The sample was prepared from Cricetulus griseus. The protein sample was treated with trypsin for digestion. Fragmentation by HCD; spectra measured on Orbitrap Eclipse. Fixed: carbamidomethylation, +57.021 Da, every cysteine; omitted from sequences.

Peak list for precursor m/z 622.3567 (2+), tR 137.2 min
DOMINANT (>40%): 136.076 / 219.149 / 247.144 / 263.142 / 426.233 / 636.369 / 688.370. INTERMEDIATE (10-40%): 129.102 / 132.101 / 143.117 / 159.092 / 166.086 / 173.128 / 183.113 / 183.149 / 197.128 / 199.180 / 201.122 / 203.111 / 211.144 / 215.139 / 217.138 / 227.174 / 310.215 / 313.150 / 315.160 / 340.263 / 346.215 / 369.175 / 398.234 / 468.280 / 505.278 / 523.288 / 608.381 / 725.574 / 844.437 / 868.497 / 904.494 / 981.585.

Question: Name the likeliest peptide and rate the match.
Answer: {"VFVPLPGSAIML": "confident"}

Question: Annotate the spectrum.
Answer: 132.101: y1; 263.142: y2; 688.370: y7; 247.144: b2; 346.215: b3; 868.497: b9; 981.585: b10; 219.149: a2; 310.215: int VPL; 313.150: int PGSA; 426.233: int PGSAI; 523.288: int PLPGSA

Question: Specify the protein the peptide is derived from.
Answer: Protein odr-4 homolog (Odr4, G3GWV8), residues 340 to 351.